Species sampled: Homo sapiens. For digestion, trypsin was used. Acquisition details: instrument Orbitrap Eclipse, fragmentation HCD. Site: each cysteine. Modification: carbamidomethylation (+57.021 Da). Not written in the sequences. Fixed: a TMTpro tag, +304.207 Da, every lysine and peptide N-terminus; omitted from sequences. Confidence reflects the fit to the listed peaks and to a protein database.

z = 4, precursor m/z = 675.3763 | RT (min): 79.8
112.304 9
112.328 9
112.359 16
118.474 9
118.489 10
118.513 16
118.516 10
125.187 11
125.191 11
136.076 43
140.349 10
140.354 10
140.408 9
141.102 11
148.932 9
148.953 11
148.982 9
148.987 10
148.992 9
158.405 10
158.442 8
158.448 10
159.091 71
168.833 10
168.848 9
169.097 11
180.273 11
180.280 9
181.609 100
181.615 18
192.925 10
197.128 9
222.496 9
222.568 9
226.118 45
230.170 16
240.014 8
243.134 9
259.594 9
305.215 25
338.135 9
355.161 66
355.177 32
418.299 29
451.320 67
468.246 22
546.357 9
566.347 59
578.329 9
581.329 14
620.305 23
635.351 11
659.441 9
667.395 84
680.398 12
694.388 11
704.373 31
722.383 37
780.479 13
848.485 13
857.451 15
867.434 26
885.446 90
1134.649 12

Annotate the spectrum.
  451.320 y1 +K
  566.347 y2 +D
  667.395 y3 +T
  780.479 y4 +I
  1134.649 y7 +PAW
  418.299 b1 +L
  578.329 b2 +C
  635.351 b3 +G
  722.383 b4 +S
  885.446 b5 +Y
  704.373 b4-H2O
  867.434 b5-H2O
  694.388 a4
  857.451 a5
  141.102 internal PA-CO
  169.097 internal PA
  197.128 internal VP
  226.118 internal PQ
  243.134 internal EL
  355.161 internal PQE
  355.177 internal PAW
  468.246 internal PQEL
  581.329 internal PQELI
  680.398 internal PQELIV
  136.076 immonium Y
  159.091 immonium W
  305.215 intact tag

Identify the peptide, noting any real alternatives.
LCGSYPQELIVPAWITDK (0.99)

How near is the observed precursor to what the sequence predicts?
Using the theoretical m/z of 675.3747, one obtains an error of +2.4 ppm.

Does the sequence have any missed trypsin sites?
There are none.

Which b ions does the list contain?
b1, b2, b3, b4 and b5.